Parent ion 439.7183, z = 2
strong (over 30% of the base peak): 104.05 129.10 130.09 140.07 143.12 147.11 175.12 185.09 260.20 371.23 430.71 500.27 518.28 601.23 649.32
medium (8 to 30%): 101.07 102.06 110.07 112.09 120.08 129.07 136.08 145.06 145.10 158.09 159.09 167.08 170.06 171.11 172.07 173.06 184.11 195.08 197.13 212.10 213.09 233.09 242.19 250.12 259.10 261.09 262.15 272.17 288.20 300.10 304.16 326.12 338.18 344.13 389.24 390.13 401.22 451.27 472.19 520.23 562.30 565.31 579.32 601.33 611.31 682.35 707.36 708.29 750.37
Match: QTMEELK
Estimated probability: 99%
Calculated mass: 877.4215 Da
Precursor mass error: +0.6 ppm
Matched intensity: 56%
Backbone bonds with an ion: 6 of 6
Protein match: Hepatocyte growth factor-regulated tyrosine kinase substrate (HGS, O14964)
Position in protein: 87-93
Protein's organism: Homo sapiens
Observed mass: 877.422 Da
Fragment ions: 147.11: y1, 260.20: y2, 389.24: y3, 518.28: y4, 649.32: y5, 750.37: y6, 129.10: y1-H2O, 130.09: y1-NH3, 242.19: y2-H2O, 371.23: y3-H2O, 500.27: y4-H2O, 212.10: b2-H2O, 213.09: b2-NH3, 344.13: b3-NH3, 472.19: b4-H2O, 601.23: b5-H2O, 101.07: a1, 430.71: precursor-H2O++, 233.09: TM internal, 261.09: ME internal, 390.13: MEE internal, 102.06: imm E, 104.05: imm M

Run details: Sample organism: Homo sapiens. Proteolytic enzyme: trypsin. Mass spectrometer: Q Exactive Plus. Fragmentation method: HCD.